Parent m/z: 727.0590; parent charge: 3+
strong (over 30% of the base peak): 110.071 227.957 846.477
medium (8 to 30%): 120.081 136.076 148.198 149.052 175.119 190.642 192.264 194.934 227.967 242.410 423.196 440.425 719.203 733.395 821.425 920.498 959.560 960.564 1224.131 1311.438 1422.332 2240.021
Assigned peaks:
ion	m/z
y1 +R	175.119
y8	821.425
y9 +V	920.498
b5	733.395
b6 +L	846.477
b7 +L	959.560
imm(H)	110.071
imm(F)	120.081
imm(Y)	136.076
Best hit: [TMT6plex]-LSSESLLHYVAQTFAAGR
Posterior probability: 0.90
Modifications: a TMT 6/10/11-plex tag on the N-terminus
Mass error: -3.9 ppm
Explained intensity: 52%
Protein: AT02348p (UQCR-C2, Q9VV75)
Taxon: Drosophila melanogaster
Observed mass: 2178.155 Da
Residues the ladder does not order: L1-S5, H8-Y9, A11-G17

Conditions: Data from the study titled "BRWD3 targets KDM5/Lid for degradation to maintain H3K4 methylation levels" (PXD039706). The sample analysed here came from Drosophila melanogaster. Experimental condition: material: embryos; time: 18-24 h after egg laying; extract: anti-HA immunoprecipitation; mixed conditions: BRWD3-HA IP and Oregon-R control IP, 3 replicates each. The peptides result from digestion with trypsin. Instrument: Orbitrap Fusion; fragmentation: HCD.